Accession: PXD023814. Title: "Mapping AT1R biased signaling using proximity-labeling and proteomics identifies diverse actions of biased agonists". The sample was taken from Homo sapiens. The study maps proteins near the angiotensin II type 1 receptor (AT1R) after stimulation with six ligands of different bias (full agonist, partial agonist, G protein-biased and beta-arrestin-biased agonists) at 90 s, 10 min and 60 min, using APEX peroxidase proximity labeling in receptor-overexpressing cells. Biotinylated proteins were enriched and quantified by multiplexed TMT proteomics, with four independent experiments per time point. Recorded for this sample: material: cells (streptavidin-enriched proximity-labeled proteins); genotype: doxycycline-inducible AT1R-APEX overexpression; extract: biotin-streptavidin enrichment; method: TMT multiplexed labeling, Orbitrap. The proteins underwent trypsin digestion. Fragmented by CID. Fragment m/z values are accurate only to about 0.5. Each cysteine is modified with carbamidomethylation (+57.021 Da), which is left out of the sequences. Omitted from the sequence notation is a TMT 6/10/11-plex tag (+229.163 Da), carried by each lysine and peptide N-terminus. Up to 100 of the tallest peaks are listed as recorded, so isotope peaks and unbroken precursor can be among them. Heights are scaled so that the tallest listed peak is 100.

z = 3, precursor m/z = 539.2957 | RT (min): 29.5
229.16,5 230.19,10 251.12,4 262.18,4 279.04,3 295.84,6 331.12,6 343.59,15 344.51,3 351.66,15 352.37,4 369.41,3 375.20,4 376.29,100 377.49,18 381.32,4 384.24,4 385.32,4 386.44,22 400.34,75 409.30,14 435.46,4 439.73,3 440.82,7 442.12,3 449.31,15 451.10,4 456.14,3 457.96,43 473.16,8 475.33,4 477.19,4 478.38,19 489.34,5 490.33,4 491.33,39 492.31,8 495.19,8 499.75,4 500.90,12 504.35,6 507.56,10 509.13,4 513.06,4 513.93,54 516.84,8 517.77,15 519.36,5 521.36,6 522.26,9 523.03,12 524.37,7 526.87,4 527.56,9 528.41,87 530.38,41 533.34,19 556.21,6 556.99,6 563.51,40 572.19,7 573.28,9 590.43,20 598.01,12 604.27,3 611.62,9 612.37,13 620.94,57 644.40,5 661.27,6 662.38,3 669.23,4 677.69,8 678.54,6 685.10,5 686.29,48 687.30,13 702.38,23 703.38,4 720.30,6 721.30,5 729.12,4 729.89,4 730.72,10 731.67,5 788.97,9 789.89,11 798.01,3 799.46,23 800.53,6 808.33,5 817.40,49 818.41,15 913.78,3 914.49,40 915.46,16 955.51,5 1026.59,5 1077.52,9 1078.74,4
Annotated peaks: 343.59 b4++, 351.66 y3++, 376.29 y1+, 377.49 y1+ iso1, 400.34 b5++, 409.30 y4++, 457.96 b6++, 513.93 y6-H2O++, 521.36 y2-H2O+, 522.26 y2-NH3+, 523.03 y6++, 530.38 b7-H2O++, 533.34 parent-H2O+++, 620.94 b8++, 686.29 b4+, 687.30 b4+ iso1, 702.38 y3+, 703.38 y3+ iso1, 799.46 b5+, 800.53 b5+ iso1, 817.40 y4+, 818.41 y4+ iso1, 914.49 b6+, 915.46 b6+ iso1, 1077.52 b7+
Top candidate: DINNIDYYK (high, 99%)
Modifications: only the fixed ones; Molecular formula: C68[13C]8H116N14[15N]2O22; Bonds covered: 6 of 8; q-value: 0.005; Source protein: Fibroblast growth factor receptor 2 (FGFR2, P21802); Position in protein: 650-658; Organism: Homo sapiens; Precursor neutral mass: 1614.865 Da; Residues whose order the peaks leave open: D1-N3